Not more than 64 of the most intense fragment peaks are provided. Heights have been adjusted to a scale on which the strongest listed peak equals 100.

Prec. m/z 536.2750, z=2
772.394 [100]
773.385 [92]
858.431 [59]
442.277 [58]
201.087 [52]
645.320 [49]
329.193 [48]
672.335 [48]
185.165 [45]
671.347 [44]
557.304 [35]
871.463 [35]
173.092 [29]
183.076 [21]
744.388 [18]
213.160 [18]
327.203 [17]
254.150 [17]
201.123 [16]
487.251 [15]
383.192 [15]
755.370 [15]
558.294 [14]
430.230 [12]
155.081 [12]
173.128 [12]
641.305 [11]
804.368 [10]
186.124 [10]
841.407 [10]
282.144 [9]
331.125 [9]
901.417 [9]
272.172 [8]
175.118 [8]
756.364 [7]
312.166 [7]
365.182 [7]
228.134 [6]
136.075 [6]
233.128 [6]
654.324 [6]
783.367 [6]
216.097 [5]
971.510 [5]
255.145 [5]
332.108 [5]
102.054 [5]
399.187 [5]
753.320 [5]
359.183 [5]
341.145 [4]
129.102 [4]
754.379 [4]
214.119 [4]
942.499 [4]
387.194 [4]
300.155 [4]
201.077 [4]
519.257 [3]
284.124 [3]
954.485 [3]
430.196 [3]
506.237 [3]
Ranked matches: {"EAVTNDIGPR": 0.99}
Mods: none; Chemical formula: C44H74N14O17; Mass error: -0.2 ppm; Intensity explained: 51%; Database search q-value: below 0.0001; Species: Flavobacterium johnsoniae
Marked peaks: [(102.05, "a1"), (155.08, "int(GP)"), (173.09, "a2"), (173.13, "int(VT-CO)"), (175.12, "y1"), (183.08, "b2-H2O"), (201.09, "b2"), (201.12, "int(VT)"), (216.10, "int(TN)"), (255.15, "y2-NH3"), (272.17, "y2"), (282.14, "b3-H2O"), (300.16, "b3"), (312.17, "y3-NH3"), (329.19, "y3"), (331.13, "int(TND)"), (383.19, "b4-H2O"), (430.20, "int(VTND)"), (442.28, "y4"), (557.30, "y5"), (654.32, "y6-NH3"), (671.35, "y6"), (754.38, "y7-H2O"), (755.37, "y7-NH3"), (772.39, "y7"), (871.46, "y8"), (942.50, "y9")]
Looks chimeric with: VLNVSAGPGEK/2 at m/z 535.80, with b2 213.16, b3 327.20, y4 430.23, y5 487.25, y7 645.32, y8 744.39, y9 858.43, y10 971.51

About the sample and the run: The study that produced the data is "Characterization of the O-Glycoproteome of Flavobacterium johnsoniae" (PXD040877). The sample originates from Flavobacterium johnsoniae UW101. Sample details: strain: UW101; extract: SDS-PAGE gel bands, trypsin digest. Proteolytic enzyme: trypsin. The spectra were recorded on Orbitrap Fusion Lumos.